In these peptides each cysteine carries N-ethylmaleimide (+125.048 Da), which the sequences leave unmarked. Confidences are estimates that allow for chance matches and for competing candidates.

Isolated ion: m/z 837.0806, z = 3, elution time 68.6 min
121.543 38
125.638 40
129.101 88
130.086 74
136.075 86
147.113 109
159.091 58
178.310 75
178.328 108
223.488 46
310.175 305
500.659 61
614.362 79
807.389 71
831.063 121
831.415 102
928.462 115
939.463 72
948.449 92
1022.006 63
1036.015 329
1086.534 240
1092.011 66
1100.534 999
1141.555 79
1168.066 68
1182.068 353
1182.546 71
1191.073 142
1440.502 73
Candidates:
1. ARVSSLPCWEVFRAQSQEYK 0.90
Modified residues: only the fixed ones
Monoisotopic mass: 2508.2220 Da
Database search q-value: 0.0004
Neutral mass: 2508.220 Da
Order not fixed by the main ion series: A1-R2, S4-L6, P7-C8, W9-Q15, S16-Q17
Matched peaks:
| m/z | ion |
|---|---|
| 129.101 | y1-H2O |
| 130.086 | y1-NH3 |
| 136.075 | immonium Y |
| 147.113 | y1 |
| 159.091 | immonium W |
| 310.175 | y2 |
| 614.362 | b6 |
| 831.063 | parent-H2O 3+ |
| 831.415 | parent-NH3 3+ |
| 928.462 | b15 2+ |
| 939.463 | b8 |
| 948.449 | y14 2+ |
| 1036.015 | b17 2+ |
| 1092.011 | y17 2+ |
| 1100.534 | b18 2+ |
| 1141.555 | y18 2+ |
| 1182.068 | b19 2+ |

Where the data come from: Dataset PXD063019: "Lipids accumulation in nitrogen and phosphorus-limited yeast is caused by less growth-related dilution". The study covers Yarrowia lipolytica and Rhodotorula toruloides. Conditions of this sample: strain: IFO0880; material: cells; method: label-free data-dependent acquisition, Orbitrap Fusion Lumos. The protease used was trypsin. Peptide fragmentation: HCD.